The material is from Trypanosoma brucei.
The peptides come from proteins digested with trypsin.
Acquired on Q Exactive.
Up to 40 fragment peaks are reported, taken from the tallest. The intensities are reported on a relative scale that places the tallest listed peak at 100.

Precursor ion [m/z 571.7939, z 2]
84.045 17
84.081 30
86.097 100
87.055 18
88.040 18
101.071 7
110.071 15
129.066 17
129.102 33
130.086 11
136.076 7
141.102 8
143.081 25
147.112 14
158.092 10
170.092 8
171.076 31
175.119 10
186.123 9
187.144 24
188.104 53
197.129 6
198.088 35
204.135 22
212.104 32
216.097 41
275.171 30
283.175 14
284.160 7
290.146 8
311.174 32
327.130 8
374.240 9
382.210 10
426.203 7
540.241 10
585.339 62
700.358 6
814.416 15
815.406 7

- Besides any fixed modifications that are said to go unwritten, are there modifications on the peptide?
  None.

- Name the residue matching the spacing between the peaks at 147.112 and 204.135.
  A gap of 57.023 fits glycine (G), residue mass 57.021.

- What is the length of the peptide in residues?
  Residues: 11.

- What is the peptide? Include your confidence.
  NTINDPNVAGK, 0.99

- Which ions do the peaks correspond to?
  86.097  immonium L/I
585.339  y6
188.104  a2
216.097  b2
198.088  b2-H2O
129.102  y1-H2O
311.174  b3-H2O
212.104  int PN
84.081  immonium K-NH3
275.171  y3
204.135  y2
87.055  a1
88.040  immonium D
129.066  int AG
814.416  y8
147.112  y1
130.086  y1-NH3
382.210  int PNVA
540.241  b5-H2O
186.123  y2-H2O
374.240  y4
327.130  int NDP
101.071  int AG-CO
426.203  b4-NH3
700.358  y7